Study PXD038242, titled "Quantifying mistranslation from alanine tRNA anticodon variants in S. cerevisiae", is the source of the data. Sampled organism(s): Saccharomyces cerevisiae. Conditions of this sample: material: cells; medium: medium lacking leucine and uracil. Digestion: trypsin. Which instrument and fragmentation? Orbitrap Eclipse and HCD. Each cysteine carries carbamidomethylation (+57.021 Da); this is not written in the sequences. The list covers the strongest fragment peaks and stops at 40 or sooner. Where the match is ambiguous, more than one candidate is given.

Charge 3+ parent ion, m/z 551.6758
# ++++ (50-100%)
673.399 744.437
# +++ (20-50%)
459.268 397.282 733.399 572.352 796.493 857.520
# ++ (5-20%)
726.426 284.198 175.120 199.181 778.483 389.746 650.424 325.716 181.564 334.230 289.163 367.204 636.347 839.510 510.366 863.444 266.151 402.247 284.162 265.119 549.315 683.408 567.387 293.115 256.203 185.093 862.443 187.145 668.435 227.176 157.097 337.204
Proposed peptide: ILK[Acetyl]LGTQLATLK[Acetyl]NR
Chance of being right: 0.90
Elemental formula: C74H133N21O21
Calculated monoisotopic mass: 1651.9985 Da
Error: +4.3 ppm
Source protein: Nucleoporin NUP57 (NUP57, P48837)
Location: 412-425
Assignments:
- y1, 175.120
- y2, 289.163
- y3, 459.268
- y4, 572.352
- y5, 673.399
- y5^2, 337.204
- y6, 744.437
- y7, 857.520
- b2, 227.176
- b3, 397.282
- b4, 510.366
- b5, 567.387
- b5^2, 284.198
- b6, 668.435
- b7, 796.493
- y6-H2O, 726.426
- y7-H2O, 839.510
- b6-H2O, 650.424
- b6-H2O^2, 325.716
- b7-H2O, 778.483
- b7-H2O^2, 389.746
- a2, 199.181